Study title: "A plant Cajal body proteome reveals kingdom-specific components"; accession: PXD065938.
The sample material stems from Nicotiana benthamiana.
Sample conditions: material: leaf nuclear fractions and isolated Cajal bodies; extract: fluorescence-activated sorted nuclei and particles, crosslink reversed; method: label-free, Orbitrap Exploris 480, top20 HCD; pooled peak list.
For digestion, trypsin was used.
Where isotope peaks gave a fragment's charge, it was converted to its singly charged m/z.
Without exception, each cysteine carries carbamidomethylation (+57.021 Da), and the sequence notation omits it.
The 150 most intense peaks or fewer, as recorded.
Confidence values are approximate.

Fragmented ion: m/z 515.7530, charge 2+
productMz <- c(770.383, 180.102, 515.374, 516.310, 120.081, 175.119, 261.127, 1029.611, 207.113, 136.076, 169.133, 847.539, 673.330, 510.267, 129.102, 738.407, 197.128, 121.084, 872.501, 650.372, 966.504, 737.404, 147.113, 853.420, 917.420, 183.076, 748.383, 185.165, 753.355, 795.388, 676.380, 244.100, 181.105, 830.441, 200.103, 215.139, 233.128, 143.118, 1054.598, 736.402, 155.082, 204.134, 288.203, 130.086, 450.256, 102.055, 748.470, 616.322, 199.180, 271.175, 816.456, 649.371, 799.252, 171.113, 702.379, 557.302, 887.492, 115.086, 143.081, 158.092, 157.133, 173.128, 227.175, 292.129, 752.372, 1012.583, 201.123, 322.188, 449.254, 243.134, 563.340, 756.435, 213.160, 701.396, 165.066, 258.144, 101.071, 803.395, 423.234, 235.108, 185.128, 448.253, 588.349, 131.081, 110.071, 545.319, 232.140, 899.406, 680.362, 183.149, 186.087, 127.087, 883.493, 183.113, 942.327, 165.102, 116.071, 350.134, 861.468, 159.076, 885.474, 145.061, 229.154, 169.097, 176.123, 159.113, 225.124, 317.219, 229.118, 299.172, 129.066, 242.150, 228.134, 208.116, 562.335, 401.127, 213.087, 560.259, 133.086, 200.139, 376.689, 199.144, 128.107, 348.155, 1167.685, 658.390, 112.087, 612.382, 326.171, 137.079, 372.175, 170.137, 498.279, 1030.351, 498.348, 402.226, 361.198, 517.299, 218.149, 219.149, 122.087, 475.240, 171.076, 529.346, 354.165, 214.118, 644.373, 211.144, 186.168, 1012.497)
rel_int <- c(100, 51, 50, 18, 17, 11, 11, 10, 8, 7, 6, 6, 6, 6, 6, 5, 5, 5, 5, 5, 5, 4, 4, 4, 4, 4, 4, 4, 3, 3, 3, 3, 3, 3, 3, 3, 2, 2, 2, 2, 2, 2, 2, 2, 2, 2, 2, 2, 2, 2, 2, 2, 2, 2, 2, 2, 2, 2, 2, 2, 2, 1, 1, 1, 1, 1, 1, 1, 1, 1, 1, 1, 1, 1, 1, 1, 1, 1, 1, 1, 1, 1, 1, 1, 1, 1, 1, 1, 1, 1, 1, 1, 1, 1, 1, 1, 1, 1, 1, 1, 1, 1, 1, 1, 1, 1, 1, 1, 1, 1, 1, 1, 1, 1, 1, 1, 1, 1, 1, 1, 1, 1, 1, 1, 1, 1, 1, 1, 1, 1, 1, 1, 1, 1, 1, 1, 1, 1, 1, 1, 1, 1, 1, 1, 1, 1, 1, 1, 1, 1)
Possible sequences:
* IM[Oxidation]PYSTFR [99%]
Modifications: oxidation on M2; Precursor mass error: -3.8 ppm; Measured neutral mass: 1029.491 Da; Residues whose order the peaks leave open: none
Ions assigned: 175.119 (y(1)); 322.188 (y(2)); 423.234 (y(3)); 510.267 (y(4)); 673.330 (y(5)); 770.383 (y(6)); 917.420 (y(7)); 261.127 (b(2)); 158.092 (y(1)-NH3); 752.372 (y(6)-H2O); 753.355 (y(6)-NH3); 376.689 (y(6)-H2O²⁺); 853.420 (y(7)-CH4SO); 899.406 (y(7)-H2O); 197.128 (b(2)-CH4SO); 348.155 (int PYS); 112.087 (imm. R-NH3); 120.081 (imm. F); 136.076 (imm. Y); 137.079 (imm. Y isotope); 176.123 (y(1) isotope)